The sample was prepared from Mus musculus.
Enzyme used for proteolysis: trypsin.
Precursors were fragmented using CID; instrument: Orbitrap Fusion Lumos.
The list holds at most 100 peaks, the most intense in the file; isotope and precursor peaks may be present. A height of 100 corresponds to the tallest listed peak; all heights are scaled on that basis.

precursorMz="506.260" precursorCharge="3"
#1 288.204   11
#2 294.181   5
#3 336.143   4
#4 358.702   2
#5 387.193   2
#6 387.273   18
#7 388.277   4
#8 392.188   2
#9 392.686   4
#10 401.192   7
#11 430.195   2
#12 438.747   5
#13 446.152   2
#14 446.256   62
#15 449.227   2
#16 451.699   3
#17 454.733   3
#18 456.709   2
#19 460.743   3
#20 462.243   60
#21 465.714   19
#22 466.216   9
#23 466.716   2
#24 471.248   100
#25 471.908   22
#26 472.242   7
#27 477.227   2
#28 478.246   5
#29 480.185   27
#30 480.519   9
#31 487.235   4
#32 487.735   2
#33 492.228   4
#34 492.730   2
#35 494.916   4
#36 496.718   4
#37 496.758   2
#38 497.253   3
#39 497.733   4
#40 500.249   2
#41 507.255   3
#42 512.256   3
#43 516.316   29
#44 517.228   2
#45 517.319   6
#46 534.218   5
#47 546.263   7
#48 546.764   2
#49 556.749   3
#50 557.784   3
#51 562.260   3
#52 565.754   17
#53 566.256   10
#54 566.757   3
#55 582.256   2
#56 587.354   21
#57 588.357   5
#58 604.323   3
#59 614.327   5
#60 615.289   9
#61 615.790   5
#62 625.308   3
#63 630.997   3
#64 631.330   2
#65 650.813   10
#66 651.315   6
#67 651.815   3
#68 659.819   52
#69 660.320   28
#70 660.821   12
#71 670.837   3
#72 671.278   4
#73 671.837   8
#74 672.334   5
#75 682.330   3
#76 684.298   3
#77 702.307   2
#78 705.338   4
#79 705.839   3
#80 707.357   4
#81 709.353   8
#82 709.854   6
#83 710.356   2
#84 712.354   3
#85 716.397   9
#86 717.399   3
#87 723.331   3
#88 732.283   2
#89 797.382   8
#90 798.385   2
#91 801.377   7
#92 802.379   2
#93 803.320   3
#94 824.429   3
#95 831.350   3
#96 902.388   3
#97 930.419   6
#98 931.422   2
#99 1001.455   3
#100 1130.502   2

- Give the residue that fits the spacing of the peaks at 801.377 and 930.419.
  The spacing comes out at 129.042. That corresponds to glutamate (E), residue mass 129.043.

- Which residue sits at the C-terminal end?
  Arginine, R.

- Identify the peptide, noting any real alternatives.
  VVDRDSEEAEVIR (0.99)

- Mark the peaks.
  288.204 y2+, 387.273 y3+, 516.316 y4+, 587.354 y5+, 294.181 y5++, 716.397 y6+, 358.702 y6++, 659.819 y11++, 709.353 y12++, 801.377 b7+, 401.192 b7++, 930.419 b8+, 465.714 b8++, 1001.455 b9+, 1130.502 b10+, 565.754 b10++, 615.289 b11++, 671.837 b12++, 650.813 y11-H2O++, 392.188 b7-H2O++, 456.709 b8-H2O++, 492.228 b9-H2O++, 556.749 b10-H2O++, 388.277 y3+ iso1, 466.216 b8++ iso1, 466.716 b8++ iso2, 492.730 b9-H2O++ iso1, 517.319 y4+ iso1, 566.256 b10++ iso1, 566.757 b10++ iso2, 588.357 y5+ iso1, 615.790 b11++ iso1, 651.315 y11-H2O++ iso1, 651.815 y11-H2O++ iso2, 660.320 y11++ iso1, 660.821 y11++ iso2, 672.334 b12++ iso1, 709.854 y12++ iso1, 710.356 y12++ iso2, 717.399 y6+ iso1, 802.379 b7+ iso1, 931.422 b8+ iso1

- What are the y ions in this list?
  y2, y3, y4, y5, y6, y11 and y12.

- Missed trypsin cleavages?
  missed=1; after R4.

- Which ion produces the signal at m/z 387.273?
  The peak at m/z 387.273 is assigned to y3+, which represents the last 3 residues (VIR), charge 1+.